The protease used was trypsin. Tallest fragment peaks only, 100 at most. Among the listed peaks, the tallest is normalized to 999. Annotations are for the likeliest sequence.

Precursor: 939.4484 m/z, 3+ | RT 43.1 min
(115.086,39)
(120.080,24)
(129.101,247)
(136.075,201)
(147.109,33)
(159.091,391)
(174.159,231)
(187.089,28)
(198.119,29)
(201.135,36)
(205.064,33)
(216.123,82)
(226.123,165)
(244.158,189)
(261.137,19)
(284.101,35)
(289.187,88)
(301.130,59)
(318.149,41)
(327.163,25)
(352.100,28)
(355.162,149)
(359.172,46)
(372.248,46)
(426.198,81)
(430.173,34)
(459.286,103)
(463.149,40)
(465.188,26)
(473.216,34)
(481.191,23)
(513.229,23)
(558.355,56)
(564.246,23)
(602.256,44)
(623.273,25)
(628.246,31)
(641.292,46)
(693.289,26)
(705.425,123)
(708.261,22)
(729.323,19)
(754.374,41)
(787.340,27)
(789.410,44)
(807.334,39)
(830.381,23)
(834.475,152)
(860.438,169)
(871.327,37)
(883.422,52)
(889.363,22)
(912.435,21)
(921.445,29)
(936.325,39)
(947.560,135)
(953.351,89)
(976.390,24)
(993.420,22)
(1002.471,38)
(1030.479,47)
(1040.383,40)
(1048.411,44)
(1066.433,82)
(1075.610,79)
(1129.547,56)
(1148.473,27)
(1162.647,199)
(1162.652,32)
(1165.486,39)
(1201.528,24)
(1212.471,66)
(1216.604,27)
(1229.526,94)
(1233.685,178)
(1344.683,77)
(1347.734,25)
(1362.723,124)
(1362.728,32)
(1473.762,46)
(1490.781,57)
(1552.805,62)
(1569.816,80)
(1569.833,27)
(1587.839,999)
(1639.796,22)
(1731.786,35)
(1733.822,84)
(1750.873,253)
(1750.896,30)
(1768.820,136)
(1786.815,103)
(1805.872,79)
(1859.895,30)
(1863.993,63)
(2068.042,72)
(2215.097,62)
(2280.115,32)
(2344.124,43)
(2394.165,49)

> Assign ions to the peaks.
459.286 → y4
558.355 → y5
705.425 → y6
834.475 → y7
947.560 → y8
1075.610 → y9
1162.647 → y10
1233.685 → y11
1362.728 → y12
1490.781 → y13
1587.839 → y14
1750.896 → y15
1863.993 → y16
2068.042 → y18
2215.097 → y19
2344.124 → y20
359.172 → b3
473.216 → b4
602.256 → b5
953.351 → b8
1066.433 → b9
129.101 → y1-H2O
1473.762 → y13-NH3
1569.833 → y14-H2O
2280.115 → y20-CH4SO
2394.165 → y21-CH4SO
936.325 → b8-NH3
1048.411 → b9-H2O
1212.471 → b10-NH3
205.064 → internal-M(ox)G
301.130 → internal-WN
318.149 → internal-GM(ox)L
352.100 → internal-M(ox)GM(ox)
355.162 → internal-PQE
426.198 → internal-PQEA
430.173 → internal-WNE
465.188 → internal-M(ox)GM(ox)L
513.229 → internal-PQEAS
641.292 → internal-PQEASQ
120.080 → F immonium
136.075 → Y immonium
159.091 → W immonium

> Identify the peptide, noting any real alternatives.
TAWNEM(ox)GM(ox)LYPQEASQLEFVSKPK
Confidence: secure, 99%
Also possible: none

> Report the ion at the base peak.
At m/z 1587.839 the ion is y14, which denotes the last 14 residues (PQEASQLEFVSKPK), charge 1+.